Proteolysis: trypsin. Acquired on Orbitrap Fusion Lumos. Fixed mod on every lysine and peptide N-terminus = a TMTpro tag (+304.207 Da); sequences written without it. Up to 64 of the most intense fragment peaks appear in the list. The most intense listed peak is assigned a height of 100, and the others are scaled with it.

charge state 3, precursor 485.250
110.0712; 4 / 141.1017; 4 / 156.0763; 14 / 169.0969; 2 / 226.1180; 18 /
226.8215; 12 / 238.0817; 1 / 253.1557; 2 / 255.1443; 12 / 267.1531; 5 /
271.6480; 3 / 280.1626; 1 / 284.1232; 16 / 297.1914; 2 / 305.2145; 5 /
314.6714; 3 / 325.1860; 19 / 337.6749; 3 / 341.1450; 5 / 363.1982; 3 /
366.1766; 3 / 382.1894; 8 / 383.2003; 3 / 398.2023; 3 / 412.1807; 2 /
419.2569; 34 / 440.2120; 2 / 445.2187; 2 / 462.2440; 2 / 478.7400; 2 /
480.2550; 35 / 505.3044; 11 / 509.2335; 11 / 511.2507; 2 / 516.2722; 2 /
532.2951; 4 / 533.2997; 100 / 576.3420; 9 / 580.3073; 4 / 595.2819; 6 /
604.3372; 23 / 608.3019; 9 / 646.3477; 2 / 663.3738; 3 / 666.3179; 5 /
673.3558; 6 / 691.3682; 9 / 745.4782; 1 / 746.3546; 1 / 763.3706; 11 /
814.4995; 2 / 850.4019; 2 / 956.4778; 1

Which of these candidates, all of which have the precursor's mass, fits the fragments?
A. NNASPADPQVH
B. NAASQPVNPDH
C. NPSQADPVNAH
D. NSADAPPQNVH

The answer is A, NNASPADPQVH. Counting the matched b and y ions gives 13 for A, 2 for B, 2 for C and 3 for D.

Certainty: 99%
Matched peaks:
110.0712 Imm-H
141.1017 int. PA-CO
156.0763 y1
169.0969 int. PA
226.1180 int. PQ
255.1443 y2
284.1232 int. PAD
305.2145 whole tag
325.1860 int. PQV
341.1450 int. DPQ
366.1766 y3-NH3
382.1894 y7^2+
383.2003 y3
412.1807 int. ADPQ
419.2569 b1
440.2120 int. DPQV
462.2440 y4-H2O
480.2550 y4
505.3044 a2
509.2335 int. PADPQ
516.2722 b2-NH3
533.2997 b2
576.3420 a3
595.2819 y5
604.3372 b3
608.3019 int. PADPQV
663.3738 a4
666.3179 y6
673.3558 b4-H2O
691.3682 b4
763.3706 y7
850.4019 y8
956.4778 b7-H2O